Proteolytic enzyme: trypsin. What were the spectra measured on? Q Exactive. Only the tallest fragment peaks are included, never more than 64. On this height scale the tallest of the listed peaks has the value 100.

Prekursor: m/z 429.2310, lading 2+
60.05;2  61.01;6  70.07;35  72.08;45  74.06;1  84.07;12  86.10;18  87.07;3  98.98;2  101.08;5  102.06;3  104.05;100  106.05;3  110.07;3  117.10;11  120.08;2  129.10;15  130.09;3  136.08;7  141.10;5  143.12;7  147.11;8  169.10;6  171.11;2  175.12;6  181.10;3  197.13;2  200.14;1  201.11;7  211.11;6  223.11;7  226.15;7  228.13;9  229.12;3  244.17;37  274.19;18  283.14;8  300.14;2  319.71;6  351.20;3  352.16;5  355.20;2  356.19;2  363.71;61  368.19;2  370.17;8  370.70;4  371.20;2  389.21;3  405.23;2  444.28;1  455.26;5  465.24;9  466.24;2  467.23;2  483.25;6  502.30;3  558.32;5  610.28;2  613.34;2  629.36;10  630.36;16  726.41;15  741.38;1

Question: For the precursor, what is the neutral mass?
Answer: 856.447 Da, where the mass equals 2 times (m/z − 1.00728).

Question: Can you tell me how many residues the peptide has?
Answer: 8 residues in total.

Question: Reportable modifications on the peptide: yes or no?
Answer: No modification to report.

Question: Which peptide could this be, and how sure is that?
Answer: MPANSIPK
How sure: very high

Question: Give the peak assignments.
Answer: y1 at 147.11, y2 at 244.17, y4 at 444.28, y5 at 558.32, y6 at 629.36, y7 at 726.41, y7 2+ at 363.71, b3 at 300.14, y2-H2O at 226.15, y7-NH3 2+ at 355.20, int PAN at 283.14, int PANS at 370.17, int PANSI at 483.25, imm. S at 60.05, imm. P at 70.07, imm. L/I at 86.10, imm. M at 104.05

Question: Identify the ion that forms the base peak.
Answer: m/z 104.05 is identified as imm. M, representing the immonium ion of methionine.

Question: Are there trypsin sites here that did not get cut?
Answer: The peptide contains none.

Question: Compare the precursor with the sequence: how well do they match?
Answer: The error is -0.3 ppm, given a calculated m/z of 429.2311.

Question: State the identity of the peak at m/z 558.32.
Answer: It is y5 at m/z 558.32: the last 5 residues (NSIPK), charge 1+.